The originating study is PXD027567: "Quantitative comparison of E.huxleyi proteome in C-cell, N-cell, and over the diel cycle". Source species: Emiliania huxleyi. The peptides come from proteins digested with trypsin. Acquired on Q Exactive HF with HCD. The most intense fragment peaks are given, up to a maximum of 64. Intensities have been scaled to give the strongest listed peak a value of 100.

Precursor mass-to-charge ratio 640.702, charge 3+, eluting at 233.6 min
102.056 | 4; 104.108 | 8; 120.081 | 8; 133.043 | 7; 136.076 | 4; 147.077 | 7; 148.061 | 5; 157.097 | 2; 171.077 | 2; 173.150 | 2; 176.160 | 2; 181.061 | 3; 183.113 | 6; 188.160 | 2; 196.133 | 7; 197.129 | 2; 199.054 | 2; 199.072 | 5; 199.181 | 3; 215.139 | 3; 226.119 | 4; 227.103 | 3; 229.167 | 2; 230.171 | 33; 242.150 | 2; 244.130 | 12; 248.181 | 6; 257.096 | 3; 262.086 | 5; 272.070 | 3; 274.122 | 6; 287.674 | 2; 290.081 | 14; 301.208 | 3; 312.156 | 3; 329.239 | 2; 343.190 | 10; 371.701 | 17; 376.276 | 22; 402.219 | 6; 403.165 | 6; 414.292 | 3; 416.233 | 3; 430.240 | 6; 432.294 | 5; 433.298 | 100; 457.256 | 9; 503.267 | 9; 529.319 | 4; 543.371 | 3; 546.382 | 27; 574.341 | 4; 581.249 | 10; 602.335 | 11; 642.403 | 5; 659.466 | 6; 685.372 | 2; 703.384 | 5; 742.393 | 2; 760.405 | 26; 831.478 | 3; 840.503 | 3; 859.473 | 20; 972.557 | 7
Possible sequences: {"(tmt)-GDTVTGVLC(cam)ELLGK(tmt)": "confident, 99%"}
Modifications: a TMT 6/10/11-plex tag on the N-terminus, carbamidomethylation on C9 and a TMT 6/10/11-plex tag on K14
Chemical formula: C78[13C]8H148N18[15N]2O26S
Monoisotopic mass: 1919.0803 Da
Intensity explained: 64%
Backbone bonds with an ion: 11 of 13
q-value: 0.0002
From protein: Pyruvate dehydrogenase E1 component subunit alpha (EMIHUDRAFT_359239, R1BDS5)
Protein positions: 102-115
Neutral mass: 1919.084 Da
Stretches of unproven order: G1-D2, C9-E10
Assignments: 102.056 is imm E | 133.043 is imm C(cam) | 157.097 is internal GV | 230.171 is intact tag | 262.086 is internal C(cam)E-CO | 272.070 is internal C(cam)E-H2O | 274.122 is internal LC(cam) | 290.081 is internal C(cam)E | 376.276 is y1 | 402.219 is b2 | 403.165 is internal LC(cam)E | 433.298 is y2 | 503.267 is b3 | 546.382 is y3 | 574.341 is a4 | 602.335 is b4 | 659.466 is y4 | 685.372 is b5-H2O | 703.384 is b5 | 742.393 is b6-H2O | 760.405 is b6 | 831.478 is a7 | 859.473 is b7 | 972.557 is b8